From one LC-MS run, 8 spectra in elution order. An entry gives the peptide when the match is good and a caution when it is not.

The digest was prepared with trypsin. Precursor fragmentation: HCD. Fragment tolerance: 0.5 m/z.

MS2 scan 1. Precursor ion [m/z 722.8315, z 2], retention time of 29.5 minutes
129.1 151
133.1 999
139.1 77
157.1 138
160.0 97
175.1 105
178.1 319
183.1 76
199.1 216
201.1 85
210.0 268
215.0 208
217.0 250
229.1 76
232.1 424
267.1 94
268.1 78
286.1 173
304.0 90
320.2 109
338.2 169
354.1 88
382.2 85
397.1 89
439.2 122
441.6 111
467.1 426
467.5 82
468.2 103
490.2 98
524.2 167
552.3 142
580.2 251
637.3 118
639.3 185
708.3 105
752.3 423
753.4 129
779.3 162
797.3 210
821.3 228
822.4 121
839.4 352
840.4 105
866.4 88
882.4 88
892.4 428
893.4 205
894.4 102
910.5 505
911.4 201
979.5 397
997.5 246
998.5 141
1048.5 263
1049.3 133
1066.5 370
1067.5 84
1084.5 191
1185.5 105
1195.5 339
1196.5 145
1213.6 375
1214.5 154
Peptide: ISHELD[Carbamidomethyl]SASSEVN
Certainty: 0.50
Close rivals: ISHE[Carbamidomethyl]LDSASSEVN (0.20)
These differ only in where the modification sits.
Neutral mass: 1443.648 Da
What each peak is, assuming the first: y1 at 133.1, b2-H2O at 183.1, b2 at 201.1, y2 at 232.1, b3-H2O at 320.2, b3 at 338.2, a4 at 439.2, b4 at 467.1, a5 at 552.3, b5 at 580.2, b6 at 752.3, b6 isotope at 753.4, b7-H2O at 821.3, b7-H2O isotope at 822.4, b7 at 839.4, b7 isotope at 840.4, a8 at 882.4, b8-H2O at 892.4, b8-H2O isotope at 893.4, b8 at 910.5, b8 isotope at 911.4, b9-H2O at 979.5, b9 at 997.5, b9 isotope at 998.5, b10-H2O at 1066.5, b10-H2O isotope at 1067.5, b10 at 1084.5, a11 at 1185.5, b11-H2O at 1195.5, b11-H2O isotope at 1196.5, b11 at 1213.6, b11 isotope at 1214.5

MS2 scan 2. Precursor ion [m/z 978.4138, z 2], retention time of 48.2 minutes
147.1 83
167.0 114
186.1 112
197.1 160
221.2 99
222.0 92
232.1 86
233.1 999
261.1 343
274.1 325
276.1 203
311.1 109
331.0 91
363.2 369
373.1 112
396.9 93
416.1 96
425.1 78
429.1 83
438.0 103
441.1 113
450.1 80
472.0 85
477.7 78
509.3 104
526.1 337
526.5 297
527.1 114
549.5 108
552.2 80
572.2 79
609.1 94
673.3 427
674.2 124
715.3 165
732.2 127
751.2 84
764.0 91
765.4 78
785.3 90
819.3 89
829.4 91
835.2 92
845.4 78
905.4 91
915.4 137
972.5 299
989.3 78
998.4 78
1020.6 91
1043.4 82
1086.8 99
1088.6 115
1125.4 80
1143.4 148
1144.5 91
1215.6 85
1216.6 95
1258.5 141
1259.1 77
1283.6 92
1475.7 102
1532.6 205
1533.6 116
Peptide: FIYGGC[Carbamidomethyl]N[Deamidated]GNGNQFYSEK
Certainty: 0.90
Close rivals: FIYGGC[Carbamidomethyl]NGN[Deamidated]GNQFYSEK (0.05)
These differ only in where the modification sits.
Intensity explained: 50% | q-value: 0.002 | Neutral mass: 1954.813 Da | Residues whose order the peaks leave open: F1-I2, G5-C6, G8-N9, N11-Q12
What each peak is, assuming the first: y1 at 147.1, a2 at 233.1, b2 at 261.1, y2 at 276.1, y3 at 363.2, y8-H2O²⁺ at 477.7, y4-NH3 at 509.3, y4 at 526.1, y10²⁺ at 572.2, y5 at 673.3, y5 isotope at 674.2, a7 at 785.3, y7 at 915.4, y8 at 972.5, y10 at 1143.4, y10 isotope at 1144.5, y11 at 1258.5, b12 at 1283.6, y13 at 1475.7, y14 at 1532.6, y14 isotope at 1533.6

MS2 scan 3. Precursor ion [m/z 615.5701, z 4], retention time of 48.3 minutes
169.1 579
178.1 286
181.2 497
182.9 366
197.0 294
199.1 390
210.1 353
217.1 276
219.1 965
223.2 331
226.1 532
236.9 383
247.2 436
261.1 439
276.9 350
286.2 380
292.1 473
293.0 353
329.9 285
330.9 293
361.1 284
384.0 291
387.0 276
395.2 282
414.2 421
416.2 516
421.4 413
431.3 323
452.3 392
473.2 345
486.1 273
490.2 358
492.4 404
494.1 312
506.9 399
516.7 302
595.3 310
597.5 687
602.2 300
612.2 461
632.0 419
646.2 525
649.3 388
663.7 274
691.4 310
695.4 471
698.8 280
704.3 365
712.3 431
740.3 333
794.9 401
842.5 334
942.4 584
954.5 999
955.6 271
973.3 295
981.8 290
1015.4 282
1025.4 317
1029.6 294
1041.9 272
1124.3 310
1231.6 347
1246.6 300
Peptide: VFESLPH[Carbamidomethyl]ENKPVALTSYQTNK
Certainty: 0.35
Close rivals: VFESLPHE[Carbamidomethyl]NKPVALTSYQTNK (0.10); VFESLPHENK[Carbamidomethyl]PVALTSYQTNK (0.10); [Carbamidomethyl]-VFESLPHENKPVALTSYQTNK (0.10)
These differ only in where the modification sits.
Neutral mass: 2458.251 Da
What each peak is, assuming the first: a2 at 219.1, b2 at 247.2, y2 at 261.1, y4 at 490.2, y6 at 740.3, y16²⁺ at 942.4, y8 at 954.5, y8 isotope at 955.6, y9 at 1025.4

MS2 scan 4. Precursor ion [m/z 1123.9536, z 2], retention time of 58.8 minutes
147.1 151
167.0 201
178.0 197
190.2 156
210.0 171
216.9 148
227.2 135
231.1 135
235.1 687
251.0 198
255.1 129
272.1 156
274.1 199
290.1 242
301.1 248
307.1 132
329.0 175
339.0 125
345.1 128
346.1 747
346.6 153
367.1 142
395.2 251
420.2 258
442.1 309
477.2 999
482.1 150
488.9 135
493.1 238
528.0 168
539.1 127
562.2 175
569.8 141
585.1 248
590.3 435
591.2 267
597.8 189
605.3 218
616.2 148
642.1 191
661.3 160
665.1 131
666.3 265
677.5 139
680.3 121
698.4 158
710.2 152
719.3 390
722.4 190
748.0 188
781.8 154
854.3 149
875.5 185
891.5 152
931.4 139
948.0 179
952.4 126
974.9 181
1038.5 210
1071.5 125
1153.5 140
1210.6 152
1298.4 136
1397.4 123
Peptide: no reliable match
Neutral mass: 2245.893 Da

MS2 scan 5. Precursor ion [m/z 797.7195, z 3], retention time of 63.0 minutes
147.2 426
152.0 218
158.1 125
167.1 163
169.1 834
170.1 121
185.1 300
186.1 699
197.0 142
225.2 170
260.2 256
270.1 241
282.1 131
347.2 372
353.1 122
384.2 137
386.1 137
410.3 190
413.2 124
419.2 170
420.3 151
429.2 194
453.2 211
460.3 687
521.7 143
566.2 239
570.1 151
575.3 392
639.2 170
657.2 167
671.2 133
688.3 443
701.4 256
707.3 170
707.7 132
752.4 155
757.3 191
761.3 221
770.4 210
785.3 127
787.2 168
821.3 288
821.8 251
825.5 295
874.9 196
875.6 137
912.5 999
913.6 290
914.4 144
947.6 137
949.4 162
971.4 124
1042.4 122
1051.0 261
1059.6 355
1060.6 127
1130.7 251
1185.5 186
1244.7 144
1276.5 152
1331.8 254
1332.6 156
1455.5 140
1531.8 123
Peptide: GQPATM[Carbamidomethyl]GC[Carbamidomethyl]SISNAFSHIDISLK
Certainty: 0.60
Neutral mass: 2390.137 Da
What each peak is: y1 at 147.2, a2 at 158.1, b2-NH3 at 169.1, b2 at 186.1, y2 at 260.2, y3 at 347.2, y4 at 460.3, y5 at 575.3, y6 at 688.3, y7 at 825.5, y16²⁺ at 874.9, y8 at 912.5, y8 isotope at 913.6, b10-H2O at 1042.4, y9 at 1059.6, y10 at 1130.7, y11 at 1244.7, y12 at 1331.8, y14 at 1531.8

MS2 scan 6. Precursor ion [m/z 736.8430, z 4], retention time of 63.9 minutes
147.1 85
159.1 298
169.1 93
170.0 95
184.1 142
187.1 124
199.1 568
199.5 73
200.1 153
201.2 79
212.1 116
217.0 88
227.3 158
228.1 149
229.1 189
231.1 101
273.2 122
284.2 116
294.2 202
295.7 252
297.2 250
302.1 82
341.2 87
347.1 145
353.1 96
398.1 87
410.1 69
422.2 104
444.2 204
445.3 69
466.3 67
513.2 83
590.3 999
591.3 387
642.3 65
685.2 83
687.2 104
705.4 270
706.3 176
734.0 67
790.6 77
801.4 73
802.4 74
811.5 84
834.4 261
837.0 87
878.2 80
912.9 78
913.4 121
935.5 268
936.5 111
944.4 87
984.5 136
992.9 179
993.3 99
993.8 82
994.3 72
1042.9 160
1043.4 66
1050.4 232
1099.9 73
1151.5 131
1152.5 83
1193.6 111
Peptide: LLNNWDVC[Carbamidomethyl]ADM[Carbamidomethyl]VGTFTDTEDPAKFK
Certainty: 0.25
Close rivals: [Carbamidomethyl]-LLNNWDVC[Carbamidomethyl]ADMVGTFTDTEDPAKFK (0.20); LLNNWD[Carbamidomethyl]VC[Carbamidomethyl]ADMVGTFTDTEDPAKFK (0.15); LLNNWDVC[Carbamidomethyl]AD[Carbamidomethyl]MVGTFTDTEDPAKFK (0.10)
These differ only in where the modification sits.
Neutral mass: 2943.343 Da
What each peak is, assuming the first: y1 at 147.1, imm. W at 159.1, a2 at 199.1, b2 at 227.3, y2 at 294.2, y5²⁺ at 295.7, b3 at 341.2, y6²⁺ at 353.1, y3 at 422.2, y5 at 590.3, y5 isotope at 591.3, y6 at 705.4, y7 at 834.4, y8 at 935.5, y8 isotope at 936.5, y9 at 1050.4, y10 at 1151.5

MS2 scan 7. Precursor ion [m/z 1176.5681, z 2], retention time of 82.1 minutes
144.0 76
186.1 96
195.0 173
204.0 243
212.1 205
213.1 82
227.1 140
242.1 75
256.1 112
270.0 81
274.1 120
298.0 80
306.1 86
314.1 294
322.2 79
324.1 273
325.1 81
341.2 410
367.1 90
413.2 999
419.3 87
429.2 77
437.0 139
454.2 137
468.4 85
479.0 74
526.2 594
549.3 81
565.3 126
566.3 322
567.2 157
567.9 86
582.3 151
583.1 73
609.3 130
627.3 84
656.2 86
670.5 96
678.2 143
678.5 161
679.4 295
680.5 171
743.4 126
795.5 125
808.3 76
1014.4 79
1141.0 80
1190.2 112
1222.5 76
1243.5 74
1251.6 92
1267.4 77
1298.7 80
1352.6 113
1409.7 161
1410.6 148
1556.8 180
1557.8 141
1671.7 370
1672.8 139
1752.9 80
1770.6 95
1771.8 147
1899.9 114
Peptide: NPELQVDFGTGTGQGGDIPFRF
Certainty: 0.99
Intensity explained: 44% | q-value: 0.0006 | Neutral mass: 2351.122 Da | Residues whose order the peaks leave open: N1-P2, G11-D17, P19-F20, R21-F22
What each peak is: b2-NH3 at 195.0, b2 at 212.1, y2 at 322.2, b3-NH3 at 324.1, b3 at 341.2, b4-NH3 at 437.0, b4 at 454.2, y4-NH3 at 549.3, b5-NH3 at 565.3, y4 at 566.3, y4 isotope at 567.2, b5 at 582.3, b5 isotope at 583.1, y5 at 679.4, y5 isotope at 680.5, y12 at 1251.6, b13-H2O at 1298.7, y13 at 1352.6, y14 at 1409.7, y14 isotope at 1410.6, y15 at 1556.8, y15 isotope at 1557.8, y16 at 1671.7, y16 isotope at 1672.8, y17-H2O at 1752.9

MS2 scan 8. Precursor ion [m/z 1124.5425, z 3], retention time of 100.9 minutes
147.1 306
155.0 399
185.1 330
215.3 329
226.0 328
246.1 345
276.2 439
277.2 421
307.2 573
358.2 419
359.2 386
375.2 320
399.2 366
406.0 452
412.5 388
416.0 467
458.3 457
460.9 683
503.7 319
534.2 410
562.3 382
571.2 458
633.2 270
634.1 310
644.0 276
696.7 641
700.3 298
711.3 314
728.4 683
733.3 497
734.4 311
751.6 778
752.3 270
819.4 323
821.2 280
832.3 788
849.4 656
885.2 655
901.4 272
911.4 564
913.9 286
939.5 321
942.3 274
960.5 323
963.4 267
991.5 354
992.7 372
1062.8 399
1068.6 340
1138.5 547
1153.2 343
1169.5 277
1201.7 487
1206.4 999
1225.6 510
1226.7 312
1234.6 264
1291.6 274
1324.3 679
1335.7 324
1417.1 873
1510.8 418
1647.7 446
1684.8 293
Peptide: GPSTLDELFEELDKN[Deamidated]GDGEVSFEEFQVLVK
Certainty: 0.95
Intensity explained: 25% | Neutral mass: 3370.606 Da | Residues whose order the peaks leave open: G1-P2, S3-D6, L8-F9, E10-D13, K14-D17, G18-V20, F25-Q26
What each peak is: y1 at 147.1, b2 at 155.0, y2 at 246.1, y3 at 359.2, y4 at 458.3, b6 at 571.2, b7 at 700.3, y6 at 733.3, b9-H2O at 942.3, y17²⁺ at 963.4, y8 at 991.5, y9 at 1138.5, y21²⁺ at 1206.4, y10 at 1225.6, y10 isotope at 1226.7, y13 at 1510.8